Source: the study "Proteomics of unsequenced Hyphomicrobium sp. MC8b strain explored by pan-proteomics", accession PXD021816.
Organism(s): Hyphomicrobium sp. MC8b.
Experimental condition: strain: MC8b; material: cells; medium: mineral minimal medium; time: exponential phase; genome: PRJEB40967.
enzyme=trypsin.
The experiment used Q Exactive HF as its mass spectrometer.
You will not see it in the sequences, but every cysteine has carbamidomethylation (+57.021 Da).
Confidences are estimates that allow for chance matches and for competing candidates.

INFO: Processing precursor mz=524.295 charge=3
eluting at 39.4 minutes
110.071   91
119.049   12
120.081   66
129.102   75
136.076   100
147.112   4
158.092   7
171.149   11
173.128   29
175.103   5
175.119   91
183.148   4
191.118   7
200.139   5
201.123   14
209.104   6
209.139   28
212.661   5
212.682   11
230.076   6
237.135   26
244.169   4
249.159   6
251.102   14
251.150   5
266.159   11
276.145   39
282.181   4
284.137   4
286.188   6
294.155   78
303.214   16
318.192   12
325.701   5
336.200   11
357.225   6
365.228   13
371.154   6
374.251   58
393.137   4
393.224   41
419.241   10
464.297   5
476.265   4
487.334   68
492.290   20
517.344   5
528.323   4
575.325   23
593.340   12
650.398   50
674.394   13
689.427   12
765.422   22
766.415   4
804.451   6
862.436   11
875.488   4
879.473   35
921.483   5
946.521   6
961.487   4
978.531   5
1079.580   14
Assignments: y1+ = 175.119; y2+ = 303.214; y3+ = 374.251; y4+ = 487.334; y4++ = 244.169; y5+ = 650.398; y5++ = 325.701; y6+ = 765.422; y7+ = 879.473; y8+ = 978.531; y9+ = 1079.580; b3+ = 294.155; b4+ = 393.224; b5+ = 492.290; b6+ = 593.340; b9+ = 921.483; y1-NH3+ = 158.092; y2-NH3+ = 286.188; y3-NH3+ = 357.225; y7-NH3+ = 862.436; b3-H2O+ = 276.145; b6-H2O+ = 575.325; b7-H2O+ = 674.394; a2+ = 129.102; a3+ = 266.159; a4+ = 365.228; a5+ = 464.297; internal-VT-CO = 173.128; internal-AK = 200.139; internal-VT = 201.123; internal-VH-CO = 209.139; internal-ND = 230.076; internal-VH = 237.135; internal-VHV = 336.200; internal-NDY = 393.137; immonium H = 110.071; immonium Y = 136.076
Interpretation: GVHVVTVNDYLAKR
Confidence in the match: 99%
Mods: none
Chemical formula: C70H115N21O20
Theoretical neutral mass: 1569.8627 Da
Backbone bonds with an ion: 11 of 13
Measured neutral mass: 1569.863 Da
Order taken from the database: G1-H3